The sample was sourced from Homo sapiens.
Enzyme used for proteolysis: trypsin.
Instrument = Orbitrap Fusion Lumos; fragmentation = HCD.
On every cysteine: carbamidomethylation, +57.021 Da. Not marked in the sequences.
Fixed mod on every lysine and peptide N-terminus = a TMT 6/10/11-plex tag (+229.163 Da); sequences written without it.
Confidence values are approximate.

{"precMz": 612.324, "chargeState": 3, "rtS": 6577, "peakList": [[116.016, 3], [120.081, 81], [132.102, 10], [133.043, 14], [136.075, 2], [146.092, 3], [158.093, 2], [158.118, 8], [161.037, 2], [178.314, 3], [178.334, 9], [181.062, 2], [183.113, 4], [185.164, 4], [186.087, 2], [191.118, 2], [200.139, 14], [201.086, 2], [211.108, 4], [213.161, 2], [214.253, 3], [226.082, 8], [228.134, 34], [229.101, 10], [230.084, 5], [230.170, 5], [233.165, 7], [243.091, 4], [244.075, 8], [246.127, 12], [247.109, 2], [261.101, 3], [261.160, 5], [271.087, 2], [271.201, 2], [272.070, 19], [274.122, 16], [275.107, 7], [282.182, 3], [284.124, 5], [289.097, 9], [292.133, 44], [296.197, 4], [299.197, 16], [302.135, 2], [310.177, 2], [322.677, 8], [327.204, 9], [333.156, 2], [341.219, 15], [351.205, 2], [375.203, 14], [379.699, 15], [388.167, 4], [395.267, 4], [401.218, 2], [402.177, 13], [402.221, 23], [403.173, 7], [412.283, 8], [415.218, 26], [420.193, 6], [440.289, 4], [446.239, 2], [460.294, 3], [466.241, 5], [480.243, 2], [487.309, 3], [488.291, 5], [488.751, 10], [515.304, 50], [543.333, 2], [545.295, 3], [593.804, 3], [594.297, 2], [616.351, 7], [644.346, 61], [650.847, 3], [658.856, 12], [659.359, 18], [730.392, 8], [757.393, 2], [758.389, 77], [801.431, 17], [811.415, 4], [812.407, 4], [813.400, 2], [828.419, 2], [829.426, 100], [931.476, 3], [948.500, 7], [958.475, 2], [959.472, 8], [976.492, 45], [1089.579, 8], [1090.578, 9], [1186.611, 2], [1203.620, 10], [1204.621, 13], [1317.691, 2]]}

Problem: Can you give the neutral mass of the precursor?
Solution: Neutral mass: 1833.950 Da; formula: (m/z − 1.00728) × 3.

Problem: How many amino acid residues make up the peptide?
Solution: Its length is 14 residues.

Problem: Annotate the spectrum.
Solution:
  132.102 y1 +I
  292.133 y2 +C
  420.193 y3 +Q
  402.221 b2 +GD
  515.304 b3 +L
  644.346 b4 +E
  758.389 b5 +N
  829.426 b6 +A
  976.492 b7 +F
  1089.579 b8 +L
  1203.620 b9 +N
  274.122 y2-H2O
  811.415 b6-H2O
  812.407 b6-NH3
  958.475 b7-H2O
  959.472 b7-NH3
  487.309 a3
  616.351 a4
  730.392 a5
  801.431 a6
  948.500 a7
  158.093 NA-CO internal
  185.164 LV-CO internal
  186.087 NA internal
  200.139 LN-CO internal
  213.161 LV internal
  228.134 LN internal
  233.165 FL-CO internal
  261.101 QC-CO internal
  261.160 FL internal
  289.097 QC internal
  327.204 NLV internal
  333.156 NAF internal
  341.219 LNL internal
  375.203 FLN internal
  388.167 VQC internal
  440.289 LNLV internal
  446.239 NAFL internal
  120.081 Imm-F
  133.043 Imm-C(cam)
  230.170 whole tag
  1090.578 b8 13C
  1204.621 b9 13C

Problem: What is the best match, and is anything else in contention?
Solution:
* GDLENAFLNLVQCI (0.99)